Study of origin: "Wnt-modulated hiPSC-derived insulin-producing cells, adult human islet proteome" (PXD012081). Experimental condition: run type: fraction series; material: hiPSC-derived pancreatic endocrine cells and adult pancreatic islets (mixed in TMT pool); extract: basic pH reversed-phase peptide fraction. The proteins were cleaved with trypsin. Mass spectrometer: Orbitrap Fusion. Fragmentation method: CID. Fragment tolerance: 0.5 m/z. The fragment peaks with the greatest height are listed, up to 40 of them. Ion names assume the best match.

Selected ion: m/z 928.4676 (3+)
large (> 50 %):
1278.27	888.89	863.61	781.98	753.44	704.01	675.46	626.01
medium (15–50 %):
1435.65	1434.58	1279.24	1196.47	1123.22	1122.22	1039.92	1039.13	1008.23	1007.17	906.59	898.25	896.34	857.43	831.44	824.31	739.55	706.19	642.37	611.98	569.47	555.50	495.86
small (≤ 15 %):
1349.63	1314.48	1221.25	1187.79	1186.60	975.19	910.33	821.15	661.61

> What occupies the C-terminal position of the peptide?
Arginine (R).

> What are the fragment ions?
y6 706.19
y7 +D 821.15
y9 +GE 1007.17
y10 +D 1122.22
y11 +V 1221.25
y12 +G 1278.27
y14 +GV 1434.58
y16++ +LV 824.31
b4++ 495.86
b5++ +F 569.47
b6++ +L 626.01
b7 +V 1349.63
b7++ 675.46
b8++ +G 704.01
b9++ +V 753.44
b10++ +G 781.98
b11++ +V 831.44
b12++ +D 888.89
b18++ 1196.47
y9 13C 1008.23
y10 13C 1123.22
y12 13C 1279.24
y14 13C 1435.65

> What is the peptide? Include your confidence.
(tmt)-NK(tmt)C(cam)EFLVGVGVDGEDNTVGC(cam)R
Est. probability: 0.99

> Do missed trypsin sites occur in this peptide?
The missed-cleavage count is 1, with no cut after K2.

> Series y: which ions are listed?
y6, y7, y9, y10, y11, y12, y14 and y16.

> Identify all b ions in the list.
b4, b5, b6, b7, b8, b9, b10, b11, b12 and b18.